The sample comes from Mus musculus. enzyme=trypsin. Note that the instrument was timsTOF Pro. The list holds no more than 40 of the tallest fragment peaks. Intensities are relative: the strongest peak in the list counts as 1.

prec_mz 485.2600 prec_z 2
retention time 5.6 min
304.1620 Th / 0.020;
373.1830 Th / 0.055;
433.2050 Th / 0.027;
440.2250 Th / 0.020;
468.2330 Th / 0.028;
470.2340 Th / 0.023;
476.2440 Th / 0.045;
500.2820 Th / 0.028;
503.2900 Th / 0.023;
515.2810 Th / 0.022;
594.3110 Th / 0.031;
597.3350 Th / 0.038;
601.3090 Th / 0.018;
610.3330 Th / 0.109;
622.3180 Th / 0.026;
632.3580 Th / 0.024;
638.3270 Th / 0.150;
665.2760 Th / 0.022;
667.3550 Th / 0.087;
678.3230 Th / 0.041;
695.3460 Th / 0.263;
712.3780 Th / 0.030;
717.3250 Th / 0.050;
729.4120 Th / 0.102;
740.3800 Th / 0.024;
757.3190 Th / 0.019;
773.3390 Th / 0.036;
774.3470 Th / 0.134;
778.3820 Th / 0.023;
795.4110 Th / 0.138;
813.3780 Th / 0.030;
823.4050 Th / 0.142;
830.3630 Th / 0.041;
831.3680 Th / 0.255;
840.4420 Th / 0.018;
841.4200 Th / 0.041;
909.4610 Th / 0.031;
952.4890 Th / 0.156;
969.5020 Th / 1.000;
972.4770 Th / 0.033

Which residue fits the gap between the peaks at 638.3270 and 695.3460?
Difference 57.0190, in line with glycine (G) (residue mass 57.0215).

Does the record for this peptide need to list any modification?
No modification to report.

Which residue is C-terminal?
Lysine, written K.

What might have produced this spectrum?
  RESPPAGQK (99%)

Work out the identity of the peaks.
500.2820 = y5, 597.3350 = y6, 373.1830 = b3, 470.2340 = b4, 638.3270 = b6, 695.3460 = b7, 823.4050 = b8, 678.3230 = b7-NH3, 610.3330 = a6, 667.3550 = a7, 795.4110 = a8

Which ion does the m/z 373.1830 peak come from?
The peak at m/z 373.1830 is assigned to b3, which represents the first 3 residues (RES), charge 1+.

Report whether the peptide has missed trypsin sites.
The chain stayed uncut after R1, which makes 1.

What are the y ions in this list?
y5 and y6.

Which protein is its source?
Rap1 GTPase-activating protein 1 (Rap1gap, A2ALS5), residues 513 to 521.